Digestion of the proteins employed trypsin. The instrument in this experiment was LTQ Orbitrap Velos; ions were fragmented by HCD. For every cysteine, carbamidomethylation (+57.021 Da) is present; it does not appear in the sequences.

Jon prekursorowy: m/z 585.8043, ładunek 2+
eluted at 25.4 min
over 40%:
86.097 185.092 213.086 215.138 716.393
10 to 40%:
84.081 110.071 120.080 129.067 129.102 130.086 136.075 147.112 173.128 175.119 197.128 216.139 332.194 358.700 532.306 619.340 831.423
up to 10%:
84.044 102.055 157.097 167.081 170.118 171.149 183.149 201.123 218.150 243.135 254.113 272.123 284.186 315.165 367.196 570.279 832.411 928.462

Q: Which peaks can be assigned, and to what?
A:
imm(E-H2O): 84.044
imm(K-NH3): 84.081
imm(L/I): 86.097
a1+: 102.055
y1-H2O+: 129.102
y1-NH3+: 130.086
y1+: 147.112
internal-PS-CO: 157.097
internal-PS-H2O: 167.081
internal-PS: 185.092
y2-NH3+: 201.123
internal-PD: 213.086
a2+: 215.138
y2+: 218.150
b2+: 243.135
internal-PSS-H2O: 254.113
internal-PSS: 272.123
y3-NH3+: 315.165
y3+: 332.194
y7++: 358.700
y5+: 532.306
y6+: 619.340
y7+: 716.393
y8+: 831.423
y9+: 928.462

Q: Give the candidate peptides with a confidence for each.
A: {"EIPDPSSINAK": "99%"}

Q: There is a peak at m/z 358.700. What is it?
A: m/z 358.700 is y7++: the last 7 residues (PSSINAK), charge 2+.

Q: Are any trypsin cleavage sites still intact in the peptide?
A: Zero missed sites.

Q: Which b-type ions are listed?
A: b2.